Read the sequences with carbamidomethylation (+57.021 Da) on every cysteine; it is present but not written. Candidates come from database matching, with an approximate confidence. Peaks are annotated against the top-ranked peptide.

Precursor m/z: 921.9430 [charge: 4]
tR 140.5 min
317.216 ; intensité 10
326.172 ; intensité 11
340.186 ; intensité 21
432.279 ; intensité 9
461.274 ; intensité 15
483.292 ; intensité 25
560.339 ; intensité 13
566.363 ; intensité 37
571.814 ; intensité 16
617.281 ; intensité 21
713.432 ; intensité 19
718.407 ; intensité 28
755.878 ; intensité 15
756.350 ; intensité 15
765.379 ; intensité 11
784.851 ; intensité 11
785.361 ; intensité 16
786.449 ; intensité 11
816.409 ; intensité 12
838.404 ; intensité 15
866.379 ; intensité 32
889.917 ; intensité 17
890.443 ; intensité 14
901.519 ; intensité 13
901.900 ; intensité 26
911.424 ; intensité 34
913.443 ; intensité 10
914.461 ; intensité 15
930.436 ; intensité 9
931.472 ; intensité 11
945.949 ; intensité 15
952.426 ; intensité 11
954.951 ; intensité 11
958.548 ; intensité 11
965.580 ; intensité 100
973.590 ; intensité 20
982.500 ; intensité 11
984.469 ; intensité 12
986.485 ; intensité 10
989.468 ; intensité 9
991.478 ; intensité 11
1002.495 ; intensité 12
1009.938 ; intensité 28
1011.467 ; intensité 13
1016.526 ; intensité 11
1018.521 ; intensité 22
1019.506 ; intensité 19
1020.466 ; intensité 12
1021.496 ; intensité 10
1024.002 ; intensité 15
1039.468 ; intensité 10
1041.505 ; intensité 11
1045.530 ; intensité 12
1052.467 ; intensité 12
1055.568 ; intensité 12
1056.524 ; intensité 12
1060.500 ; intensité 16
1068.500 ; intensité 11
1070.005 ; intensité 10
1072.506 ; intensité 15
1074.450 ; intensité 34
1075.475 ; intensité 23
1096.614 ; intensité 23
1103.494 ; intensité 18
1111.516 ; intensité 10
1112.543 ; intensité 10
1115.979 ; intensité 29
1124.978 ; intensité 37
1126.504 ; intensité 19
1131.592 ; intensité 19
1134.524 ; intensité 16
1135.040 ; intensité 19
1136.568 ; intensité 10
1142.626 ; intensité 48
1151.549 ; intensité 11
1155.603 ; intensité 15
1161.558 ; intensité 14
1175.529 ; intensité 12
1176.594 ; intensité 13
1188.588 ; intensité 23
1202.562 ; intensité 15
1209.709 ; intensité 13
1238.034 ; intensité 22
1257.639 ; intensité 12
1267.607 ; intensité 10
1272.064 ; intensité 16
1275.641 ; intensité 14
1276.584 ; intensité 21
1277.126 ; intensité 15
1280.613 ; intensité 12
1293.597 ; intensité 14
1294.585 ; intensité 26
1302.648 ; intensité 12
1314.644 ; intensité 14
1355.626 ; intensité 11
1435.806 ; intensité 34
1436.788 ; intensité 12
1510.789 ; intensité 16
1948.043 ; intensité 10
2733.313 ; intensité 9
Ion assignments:
  461.274 y4+
  560.339 y5+ +V
  901.519 y8+ +PLM
  958.548 y9+ +G
  1142.626 y11+ +PS
  571.814 y11++
  1257.639 y12+ +D
  1135.040 y20++
  989.468 b9+
  765.379 b14++
  911.424 b16++ +YE
  954.951 b17++ +S
  1020.466 b18++ +M
  1070.005 b19++ +V
  1134.524 b20++ +E
  1272.064 b22++ +CD
  1075.475 b29+++
  786.449 y7-H2O+
  1126.504 y20-NH3++
  326.172 b3-NH3+
  838.404 b15-NH3++
  945.949 b17-H2O++
  1011.467 b18-H2O++
Assignment: KVDHSYTGTKDSPIYESMVECDPSGPLMVNVTK (probable, 90%) / RPEDIGAGDQGHMFGYATDETPELMPLSHVLATK selected as M+1 (outside chance, 5%)
Different peptides fit this precursor.
PTMs: only the fixed ones
Theoretical neutral mass: 3683.7157 Da
Precursor mass error: +7.4 ppm
Measured neutral mass: 3683.743 Da

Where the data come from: The sample comes from Arabidopsis thaliana. Conditions of this sample: material: seedlings, GFP immunoprecipitate. The digesting enzyme was trypsin. The mass spectrometer used for acquisition was Q Exactive Plus.